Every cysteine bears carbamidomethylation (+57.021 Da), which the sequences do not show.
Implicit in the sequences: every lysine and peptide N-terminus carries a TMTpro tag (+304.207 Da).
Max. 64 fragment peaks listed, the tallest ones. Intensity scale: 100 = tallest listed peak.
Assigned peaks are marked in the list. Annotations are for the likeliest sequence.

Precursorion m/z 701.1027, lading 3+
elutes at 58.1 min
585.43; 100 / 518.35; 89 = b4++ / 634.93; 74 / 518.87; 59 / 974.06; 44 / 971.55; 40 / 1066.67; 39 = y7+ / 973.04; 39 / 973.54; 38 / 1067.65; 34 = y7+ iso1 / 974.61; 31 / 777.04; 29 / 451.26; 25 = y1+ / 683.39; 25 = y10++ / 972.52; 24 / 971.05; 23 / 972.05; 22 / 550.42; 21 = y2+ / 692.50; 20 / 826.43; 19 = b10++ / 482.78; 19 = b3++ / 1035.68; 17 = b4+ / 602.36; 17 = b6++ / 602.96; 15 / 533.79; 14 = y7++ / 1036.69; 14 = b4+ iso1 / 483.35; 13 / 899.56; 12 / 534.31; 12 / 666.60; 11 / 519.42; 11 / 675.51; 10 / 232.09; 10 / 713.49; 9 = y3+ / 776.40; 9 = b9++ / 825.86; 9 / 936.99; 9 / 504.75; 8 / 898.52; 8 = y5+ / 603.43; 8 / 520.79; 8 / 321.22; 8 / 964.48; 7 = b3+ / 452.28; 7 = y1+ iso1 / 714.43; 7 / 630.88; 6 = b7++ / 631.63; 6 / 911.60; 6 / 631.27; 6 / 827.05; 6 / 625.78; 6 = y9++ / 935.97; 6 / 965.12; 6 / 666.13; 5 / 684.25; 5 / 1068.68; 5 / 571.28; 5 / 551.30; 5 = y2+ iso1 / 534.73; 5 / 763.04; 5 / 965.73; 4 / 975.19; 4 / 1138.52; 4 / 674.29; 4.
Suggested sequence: KNLAPAGQYVK
How sure: high, 99%
Other possibilities: none close
Mods: only the fixed ones | Formula: C78[13C]21H164N18[15N]6O24 | Error: -0.7 ppm | Cleavages seen: 9 of 10 | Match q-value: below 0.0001 | Organism: Streptomyces formicae | Order not shown by the fragments: P5-A6

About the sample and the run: The material is from Streptomyces formicae. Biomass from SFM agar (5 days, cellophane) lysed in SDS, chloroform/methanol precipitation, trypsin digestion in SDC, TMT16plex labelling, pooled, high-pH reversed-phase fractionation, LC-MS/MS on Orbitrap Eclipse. The sample: material: whole-cell biomass; medium: SFM agar; time: 5 days growth. The digesting enzyme was trypsin. Spectra were recorded on Orbitrap Eclipse using CID fragmentation. The fragment scans are low resolution (about ±0.5 m/z).